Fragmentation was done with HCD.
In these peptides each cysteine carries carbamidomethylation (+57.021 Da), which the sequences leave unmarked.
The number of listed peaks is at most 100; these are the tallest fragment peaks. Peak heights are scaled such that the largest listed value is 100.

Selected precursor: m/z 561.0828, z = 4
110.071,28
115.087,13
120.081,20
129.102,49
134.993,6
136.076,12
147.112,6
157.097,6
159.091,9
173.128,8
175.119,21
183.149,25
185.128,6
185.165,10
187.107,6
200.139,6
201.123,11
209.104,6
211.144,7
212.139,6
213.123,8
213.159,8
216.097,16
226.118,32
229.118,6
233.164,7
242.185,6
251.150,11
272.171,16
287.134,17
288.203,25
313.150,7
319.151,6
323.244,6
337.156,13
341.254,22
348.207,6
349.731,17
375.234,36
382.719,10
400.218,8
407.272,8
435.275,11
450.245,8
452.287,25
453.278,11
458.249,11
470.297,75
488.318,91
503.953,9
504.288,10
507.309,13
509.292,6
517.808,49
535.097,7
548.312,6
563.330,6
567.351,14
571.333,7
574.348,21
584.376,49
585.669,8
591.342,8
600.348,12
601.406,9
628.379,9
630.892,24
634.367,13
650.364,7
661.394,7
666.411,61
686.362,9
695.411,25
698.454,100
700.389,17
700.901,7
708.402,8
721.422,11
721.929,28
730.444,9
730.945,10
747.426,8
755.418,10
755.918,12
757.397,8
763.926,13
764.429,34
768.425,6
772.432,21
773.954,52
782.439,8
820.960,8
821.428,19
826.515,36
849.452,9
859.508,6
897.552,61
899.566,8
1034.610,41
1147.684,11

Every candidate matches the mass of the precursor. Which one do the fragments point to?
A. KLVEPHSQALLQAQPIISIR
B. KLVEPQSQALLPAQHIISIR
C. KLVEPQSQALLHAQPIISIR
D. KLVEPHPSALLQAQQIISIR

C; KLVEPQSQALLHAQPIISIR. How many b and y ions match? 18 for A, 23 for B, 28 for C and 12 for D.

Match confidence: 99%
Fragment annotation: 175.119 y1 | 288.203 y2 | 375.234 y3 | 488.318 y4 | 601.406 y5 | 698.454 y6 | 349.731 y6++ | 826.515 y7 | 897.552 y8 | 1034.610 y9 | 517.808 y9++ | 1147.684 y10 | 574.348 y10++ | 630.892 y11++ | 666.411 y12++ | 730.444 y13++ | 773.954 y14++ | 591.342 y16+++ | 242.185 b2 | 341.254 b3 | 470.297 b4 | 567.351 b5 | 695.411 b6 | 348.207 b6++ | 782.439 b7 | 708.402 b13++ | 772.432 b14++ | 820.960 b15++ | 584.376 y5-NH3 | 509.292 y9-NH3++ | 721.929 y13-NH3++ | 323.244 b3-H2O | 452.287 b4-H2O | 764.429 b7-H2O | 382.719 b7-H2O++ | 763.926 b14-NH3++ | 173.128 int. IS-CO | 183.149 int. PI-CO | 185.128 int. AL | 185.165 int. LV-CO | 201.123 int. IS | 209.104 int. HA | 211.144 int. PI | 213.159 int. LV | 216.097 int. QS | 226.118 int. PQ | 229.118 int. VE | 251.150 int. LH | 287.134 int. SQA | 313.150 int. PQS | 400.218 int. SQAL | 450.245 int. LHAQ | 110.071 H immonium | 730.945 y13++ iso1